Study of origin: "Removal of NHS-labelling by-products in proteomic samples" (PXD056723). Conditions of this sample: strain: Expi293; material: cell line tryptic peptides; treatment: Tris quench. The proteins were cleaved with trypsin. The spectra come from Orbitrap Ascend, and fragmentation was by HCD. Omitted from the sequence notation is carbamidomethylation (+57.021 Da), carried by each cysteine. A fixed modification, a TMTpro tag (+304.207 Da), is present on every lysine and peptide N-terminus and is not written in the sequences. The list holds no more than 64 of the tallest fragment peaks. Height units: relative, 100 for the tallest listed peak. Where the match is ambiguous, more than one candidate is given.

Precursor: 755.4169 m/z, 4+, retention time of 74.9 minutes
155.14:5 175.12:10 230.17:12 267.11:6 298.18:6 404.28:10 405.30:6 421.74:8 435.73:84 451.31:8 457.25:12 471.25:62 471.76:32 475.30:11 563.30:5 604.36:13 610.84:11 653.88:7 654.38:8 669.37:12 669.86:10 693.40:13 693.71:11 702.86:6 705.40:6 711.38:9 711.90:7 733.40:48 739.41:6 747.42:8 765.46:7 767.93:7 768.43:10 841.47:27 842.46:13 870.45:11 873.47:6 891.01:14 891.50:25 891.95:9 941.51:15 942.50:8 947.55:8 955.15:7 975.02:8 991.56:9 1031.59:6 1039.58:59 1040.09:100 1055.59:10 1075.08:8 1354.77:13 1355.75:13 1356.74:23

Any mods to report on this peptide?
The answer is no.

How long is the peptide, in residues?
The peptide has 22 residues.

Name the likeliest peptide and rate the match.
VAEEHAPSIVFIDEIDAIGTKR (confidence 99%)

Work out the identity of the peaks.
  175.12 y1 +R
  475.30 y6^2
  653.88 y9^2 +EID
  711.38 y10^2 +D
  767.93 y11^2 +I
  841.47 y12^2 +F
  891.01 y13^2 +V
  947.55 y14^2 +I
  1039.58 y16^2 +PS
  693.40 y16^3
  404.28 b1 +V
  604.36 b3 +AE
  733.40 b4 +E
  870.45 b5 +H
  435.73 b5^2
  941.51 b6 +A
  471.25 b6^2
  563.30 b8^2 +PS
  669.37 b10^2 +IV
  610.84 b9-H2O^2
  842.46 a5
  267.11 internal-EH
  654.38 y9^2 13C
  768.43 y11^2 13C
  1040.09 y16^2 13C